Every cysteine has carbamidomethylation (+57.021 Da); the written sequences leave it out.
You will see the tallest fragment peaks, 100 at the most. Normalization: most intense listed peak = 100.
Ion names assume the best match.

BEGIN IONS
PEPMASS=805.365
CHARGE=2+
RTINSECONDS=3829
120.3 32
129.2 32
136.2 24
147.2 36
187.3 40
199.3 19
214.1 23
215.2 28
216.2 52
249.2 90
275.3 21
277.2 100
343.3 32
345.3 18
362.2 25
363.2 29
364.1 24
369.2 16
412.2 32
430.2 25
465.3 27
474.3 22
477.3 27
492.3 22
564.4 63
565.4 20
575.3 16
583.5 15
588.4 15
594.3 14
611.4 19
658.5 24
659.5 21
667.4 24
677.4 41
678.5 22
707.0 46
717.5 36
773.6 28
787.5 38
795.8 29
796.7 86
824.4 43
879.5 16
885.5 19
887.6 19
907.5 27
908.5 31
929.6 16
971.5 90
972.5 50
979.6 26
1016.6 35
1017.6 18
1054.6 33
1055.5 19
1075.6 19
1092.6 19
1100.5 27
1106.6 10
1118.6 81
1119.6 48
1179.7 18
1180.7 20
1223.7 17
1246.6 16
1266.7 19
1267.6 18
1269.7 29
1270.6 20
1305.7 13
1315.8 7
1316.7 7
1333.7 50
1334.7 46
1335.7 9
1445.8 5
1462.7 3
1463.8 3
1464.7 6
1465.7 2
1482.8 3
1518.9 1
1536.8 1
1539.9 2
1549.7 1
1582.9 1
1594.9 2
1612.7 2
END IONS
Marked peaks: 147.2 -> y1 +K | 362.2 -> y3 +TN | 477.3 -> y4 +D | 564.4 -> y5 +S | 677.4 -> y6 +I | 824.4 -> y7 +M(ox) | 971.5 -> y8 +F | 1118.6 -> y9 +F | 1246.6 -> y10 +Q | 1333.7 -> y11 +S | 667.4 -> y11^2 | 1462.7 -> y12 +E | 277.2 -> b2 +FE | 492.3 -> b4 +SQ | 1463.8 -> b12 | 129.2 -> y1-H2O | 345.3 -> y3-NH3 | 1315.8 -> y11-H2O | 1316.7 -> y11-NH3 | 658.5 -> y11-H2O^2 | 474.3 -> b4-H2O | 249.2 -> a2 | 611.4 -> a5 | 796.7 -> precursor-H2O^2 | 565.4 -> y5 iso1 | 678.5 -> y6 iso1 | 972.5 -> y8 iso1 | 1119.6 -> y9 iso1 | 1334.7 -> y11 iso1
Assignment: FESQFFM(ox)ISDTNK
Probability: 99%
Not ruled out: none
Mods: oxidation on M7
Monoisotopic mass: 1608.7130 Da
Explained intensity: 48%
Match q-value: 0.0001
Neutral mass: 1608.715 Da

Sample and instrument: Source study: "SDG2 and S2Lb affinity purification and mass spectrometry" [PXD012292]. The sample was obtained from Arabidopsis thaliana. Conditions of this sample: material: seedlings; time: 10 days old. The digesting enzyme was trypsin. Spectra were acquired on Orbitrap Fusion. Expect fragment mass errors of up to 0.5 m/z.